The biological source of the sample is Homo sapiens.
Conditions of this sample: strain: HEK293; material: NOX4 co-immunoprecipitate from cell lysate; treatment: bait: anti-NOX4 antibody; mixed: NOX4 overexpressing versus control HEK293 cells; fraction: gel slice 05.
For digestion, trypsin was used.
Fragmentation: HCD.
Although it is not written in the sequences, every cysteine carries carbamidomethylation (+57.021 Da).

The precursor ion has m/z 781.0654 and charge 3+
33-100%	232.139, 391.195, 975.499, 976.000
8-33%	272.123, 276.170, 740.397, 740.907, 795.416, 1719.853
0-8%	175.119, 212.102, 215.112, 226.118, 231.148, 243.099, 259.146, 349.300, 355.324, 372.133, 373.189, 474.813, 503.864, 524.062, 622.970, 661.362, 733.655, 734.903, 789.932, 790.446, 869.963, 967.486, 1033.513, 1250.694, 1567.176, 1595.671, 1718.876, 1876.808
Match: FKDPNCVGTVLASRPHTLDGR at M+1
Match confidence: 90%
Also possible: none
PTMs: only the fixed ones; Molecular formula: C100H162N32O31S; Share of listed intensity explained: 71%; Bonds covered: 9 of 20; Species: Homo sapiens; Neutral mass: 2340.174 Da (M+1 peak); Residues the ladder does not order: F1-K2, P4-N5, G8-T9, V10-R14, P15-D19
Assignments: y1 = 175.119; y2 = 232.139; y7 = 795.416; y12²⁺ = 661.362; y14²⁺ = 740.397; y15²⁺ = 789.932; y16²⁺ = 869.963; y18²⁺ = 975.499; b2 = 276.170; b3 = 391.195; y2-NH3 = 215.112; b2-NH3 = 259.146; b3-H2O = 373.189; internal PN = 212.102; internal PNC = 372.133; y18²⁺ iso1 = 976.000